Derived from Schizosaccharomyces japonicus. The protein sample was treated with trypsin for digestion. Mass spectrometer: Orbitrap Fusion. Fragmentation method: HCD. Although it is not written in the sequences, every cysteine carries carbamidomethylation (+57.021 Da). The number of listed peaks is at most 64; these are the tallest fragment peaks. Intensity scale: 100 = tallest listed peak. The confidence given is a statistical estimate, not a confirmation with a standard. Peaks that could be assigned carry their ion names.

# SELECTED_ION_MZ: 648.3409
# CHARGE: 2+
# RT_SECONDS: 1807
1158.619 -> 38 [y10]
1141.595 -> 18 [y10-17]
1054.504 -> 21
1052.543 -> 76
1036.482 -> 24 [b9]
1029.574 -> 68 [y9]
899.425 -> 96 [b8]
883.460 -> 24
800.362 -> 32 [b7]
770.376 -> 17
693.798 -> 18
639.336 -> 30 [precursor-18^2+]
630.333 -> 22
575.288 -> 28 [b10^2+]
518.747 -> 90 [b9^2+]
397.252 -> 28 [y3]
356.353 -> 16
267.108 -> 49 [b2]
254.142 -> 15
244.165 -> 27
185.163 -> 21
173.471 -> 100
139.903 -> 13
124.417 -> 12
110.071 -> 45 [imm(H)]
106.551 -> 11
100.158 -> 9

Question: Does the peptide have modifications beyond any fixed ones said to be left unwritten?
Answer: None to report.

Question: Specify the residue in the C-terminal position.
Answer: Lysine, i.e. K.

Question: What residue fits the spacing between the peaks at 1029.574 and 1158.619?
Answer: Here the gap is 129.045, a match for glutamate (E) with its residue mass of 129.043.

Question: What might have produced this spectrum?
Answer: {"HEGSFEIVHIK": "confident, 99%"}

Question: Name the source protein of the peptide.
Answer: 40S ribosomal protein S4 (rps402, B6K6J1), residues 201 to 211.

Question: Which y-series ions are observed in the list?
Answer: y3, y9 and y10.

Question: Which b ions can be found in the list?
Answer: b2, b7, b8, b9 and b10.

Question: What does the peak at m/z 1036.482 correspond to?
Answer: The identity of the m/z 1036.482 peak is b9: the first 9 residues (HEGSFEIVH), charge 1+.